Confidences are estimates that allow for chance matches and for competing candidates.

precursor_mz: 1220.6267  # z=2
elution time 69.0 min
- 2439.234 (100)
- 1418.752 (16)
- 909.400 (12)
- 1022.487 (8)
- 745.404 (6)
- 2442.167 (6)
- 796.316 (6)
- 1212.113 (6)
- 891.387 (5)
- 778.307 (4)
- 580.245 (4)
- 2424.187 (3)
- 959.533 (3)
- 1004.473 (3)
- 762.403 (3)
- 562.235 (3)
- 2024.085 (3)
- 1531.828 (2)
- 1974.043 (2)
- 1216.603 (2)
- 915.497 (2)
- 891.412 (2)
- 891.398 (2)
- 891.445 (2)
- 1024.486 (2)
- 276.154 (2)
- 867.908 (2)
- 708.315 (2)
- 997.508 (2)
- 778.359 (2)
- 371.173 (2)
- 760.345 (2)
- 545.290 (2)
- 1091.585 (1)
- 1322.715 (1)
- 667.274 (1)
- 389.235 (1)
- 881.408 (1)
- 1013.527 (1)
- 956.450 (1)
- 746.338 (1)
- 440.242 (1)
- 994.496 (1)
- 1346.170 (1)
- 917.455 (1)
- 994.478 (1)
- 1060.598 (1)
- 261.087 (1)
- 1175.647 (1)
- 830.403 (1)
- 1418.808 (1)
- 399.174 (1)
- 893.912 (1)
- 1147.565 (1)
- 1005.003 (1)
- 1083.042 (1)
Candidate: EMGVYSEILPFNTTIQDILEK, 99%
Modified residues: none
Molecular formula: C110H174N24O36S
Monoisotopic mass: 2439.2243 Da
Error: +5.9 ppm
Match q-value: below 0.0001
From protein: GMP synthase [glutamine-hydrolyzing] (guaA, A0A3M7LCH9)
Protein positions: 24-44
Organism: Chryseobacterium nematophagum
Observed mass: 2439.239 Da
Residues whose order the peaks leave open: E1-M2, G3-V4, P10-N12, T14-I15, Q16-I18, E20-K21
Marked peaks:
y2	276.154
y3	389.235
y6	745.404
y8	959.533
y9	1060.598
y12	1418.752
y13	1531.828
y17	2024.085
b2	261.087
b5	580.245
b6	667.274
b7	796.316
b8	909.400
b9	1022.487
y20-NH3^2+	1147.565
b4-H2O	399.174
b5-H2O	562.235
b7-H2O	778.307
b8-H2O	891.387
b9-H2O	1004.473
a8	881.408
precursor-NH3^2+	1212.113

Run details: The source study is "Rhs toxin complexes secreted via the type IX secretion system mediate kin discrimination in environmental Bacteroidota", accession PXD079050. The sample was obtained from Chryseobacterium nematophagum. Conditions of this sample: material: culture supernatant (secreted proteins); time: overnight culture; extract: TCA precipitation. Protein cleavage by trypsin. Source instrument: timsTOF HT.